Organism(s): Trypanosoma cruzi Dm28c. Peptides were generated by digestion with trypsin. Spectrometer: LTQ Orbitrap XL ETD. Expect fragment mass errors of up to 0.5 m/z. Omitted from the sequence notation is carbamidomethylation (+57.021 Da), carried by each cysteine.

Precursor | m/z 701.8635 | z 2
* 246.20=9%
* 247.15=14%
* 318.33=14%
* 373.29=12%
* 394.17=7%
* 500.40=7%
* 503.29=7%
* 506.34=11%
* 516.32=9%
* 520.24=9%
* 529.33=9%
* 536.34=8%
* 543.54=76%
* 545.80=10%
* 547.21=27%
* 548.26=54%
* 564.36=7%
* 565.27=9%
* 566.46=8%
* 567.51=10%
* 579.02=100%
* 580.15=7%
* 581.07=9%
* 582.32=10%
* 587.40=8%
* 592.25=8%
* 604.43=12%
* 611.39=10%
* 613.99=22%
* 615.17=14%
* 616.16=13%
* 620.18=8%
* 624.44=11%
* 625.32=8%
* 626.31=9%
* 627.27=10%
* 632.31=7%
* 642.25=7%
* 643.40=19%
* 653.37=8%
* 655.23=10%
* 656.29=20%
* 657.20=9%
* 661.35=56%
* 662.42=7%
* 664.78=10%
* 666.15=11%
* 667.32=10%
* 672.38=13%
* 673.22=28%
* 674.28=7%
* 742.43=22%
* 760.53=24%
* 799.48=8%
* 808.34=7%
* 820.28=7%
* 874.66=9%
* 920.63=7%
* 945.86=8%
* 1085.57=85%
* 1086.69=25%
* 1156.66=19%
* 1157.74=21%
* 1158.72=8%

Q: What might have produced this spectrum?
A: VFAPDLVGENDVK, very high, 99%

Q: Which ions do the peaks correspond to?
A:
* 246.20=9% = y2
* 247.15=14% = b2
* 318.33=14% = b3
* 373.29=12% = unknown
* 394.17=7% = unknown
* 500.40=7% = unknown
* 503.29=7% = unknown
* 506.34=11% = unknown
* 516.32=9% = unknown
* 520.24=9% = unknown
* 529.33=9% = unknown
* 536.34=8% = unknown
* 543.54=76% = y10++
* 545.80=10% = unknown
* 547.21=27% = unknown
* 548.26=54% = unknown
* 564.36=7% = unknown
* 565.27=9% = unknown
* 566.46=8% = unknown
* 567.51=10% = unknown
* 579.02=100% = y11++
* 580.15=7% = unknown
* 581.07=9% = unknown
* 582.32=10% = unknown
* 587.40=8% = unknown
* 592.25=8% = unknown
* 604.43=12% = y5
* 611.39=10% = unknown
* 613.99=22% = unknown
* 615.17=14% = unknown
* 616.16=13% = unknown
* 620.18=8% = unknown
* 624.44=11% = unknown
* 625.32=8% = unknown
* 626.31=9% = unknown
* 627.27=10% = unknown
* 632.31=7% = unknown
* 642.25=7% = unknown
* 643.40=19% = b6
* 653.37=8% = unknown
* 655.23=10% = unknown
* 656.29=20% = unknown
* 657.20=9% = unknown
* 661.35=56% = y6
* 662.42=7% = y6 iso1
* 664.78=10% = unknown
* 666.15=11% = unknown
* 667.32=10% = unknown
* 672.38=13% = unknown
* 673.22=28% = unknown
* 674.28=7% = unknown
* 742.43=22% = b7
* 760.53=24% = y7
* 799.48=8% = b8
* 808.34=7% = unknown
* 820.28=7% = unknown
* 874.66=9% = unknown
* 920.63=7% = unknown
* 945.86=8% = unknown
* 1085.57=85% = y10
* 1086.69=25% = y10 iso1
* 1156.66=19% = y11
* 1157.74=21% = b11
* 1158.72=8% = b11 iso1

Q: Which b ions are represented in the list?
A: b2, b3, b6, b7, b8 and b11.